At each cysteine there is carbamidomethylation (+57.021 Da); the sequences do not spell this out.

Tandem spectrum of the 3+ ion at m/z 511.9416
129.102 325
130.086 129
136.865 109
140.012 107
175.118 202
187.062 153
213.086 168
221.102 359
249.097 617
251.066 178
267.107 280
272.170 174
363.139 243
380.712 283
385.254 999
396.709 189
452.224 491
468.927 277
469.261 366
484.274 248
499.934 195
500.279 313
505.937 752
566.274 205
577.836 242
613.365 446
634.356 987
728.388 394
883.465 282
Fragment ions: 175.118 is y1, 249.097 is b2-H2O, 267.107 is b2, 272.170 is y2, 363.139 is b3-H2O, 385.254 is y3, 452.224 is b8-H2O^2+, 468.927 is y12^3+, 469.261 is y12^3+ M+1, 500.279 is y4, 505.937 is p-H2O^3+, 566.274 is b10-H2O^2+, 613.365 is y5, 634.356 is y11^2+, 728.388 is y6
ID: EHNLRGVDLDLPR - near certain
Mods: none; Chemical formula: C65H108N22O21; Calculated mass: 1532.8059 Da; Error: -1.9 ppm; Intensity explained: 69%; Cleavages seen: 8 of 12; Organism: Mycolicibacterium smegmatis; Precursor neutral mass: 1532.803 Da

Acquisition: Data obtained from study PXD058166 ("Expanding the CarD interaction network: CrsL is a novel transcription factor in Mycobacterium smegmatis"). Source organism: Mycolicibacterium smegmatis. The sample: material: cells; genotype: wild type (untagged); time: exponential phase (6 h); medium: Middlebrook 7H9 with 0.2% glycerol and 0.05% Tween 80; extract: anti-FLAG immunoprecipitation eluate. Protein digestion was performed with trypsin. Peptides were fragmented with HCD and the spectra were recorded on Orbitrap Fusion Lumos.